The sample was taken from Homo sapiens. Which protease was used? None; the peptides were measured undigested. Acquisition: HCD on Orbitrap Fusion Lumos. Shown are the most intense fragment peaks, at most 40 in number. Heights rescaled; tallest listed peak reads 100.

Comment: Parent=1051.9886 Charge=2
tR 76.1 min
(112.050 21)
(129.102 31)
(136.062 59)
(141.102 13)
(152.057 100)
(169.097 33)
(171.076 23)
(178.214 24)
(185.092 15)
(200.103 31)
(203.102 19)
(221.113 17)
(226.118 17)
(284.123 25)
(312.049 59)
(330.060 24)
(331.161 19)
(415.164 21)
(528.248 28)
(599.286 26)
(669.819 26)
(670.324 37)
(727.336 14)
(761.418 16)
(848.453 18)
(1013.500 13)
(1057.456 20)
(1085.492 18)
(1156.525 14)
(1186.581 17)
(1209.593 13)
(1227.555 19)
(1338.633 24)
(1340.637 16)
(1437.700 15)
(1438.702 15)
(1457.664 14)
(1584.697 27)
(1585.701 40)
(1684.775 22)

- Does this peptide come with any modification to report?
  Negative.

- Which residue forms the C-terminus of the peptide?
  T = threonine.

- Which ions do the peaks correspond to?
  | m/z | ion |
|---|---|
| 203.102 | y2-18 |
| 221.113 | y2 |
| 284.123 | internal-DPA |
| 331.161 | y3-18 |
| 415.164 | b4 |
| 528.248 | b5 |
| 599.286 | b6 |
| 670.324 | b7 |
| 1013.500 | y9 |
| 1227.555 | b11 |
| 1584.697 | b14 |
| 1585.701 | b14+i |

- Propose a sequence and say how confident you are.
  1) MDPALAAQYEHDLEVAQTT (confidence 0.99)

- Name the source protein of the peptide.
  GTP-binding nuclear protein Ran (RAN, P62826), residues 189 to 207.

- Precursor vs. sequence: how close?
  Referenced to the computed m/z of 1051.9886, the error is 0.0 ppm.

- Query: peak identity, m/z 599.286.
  For m/z 599.286, the assignment is b6: the first 6 residues (MDPALA), charge 1+.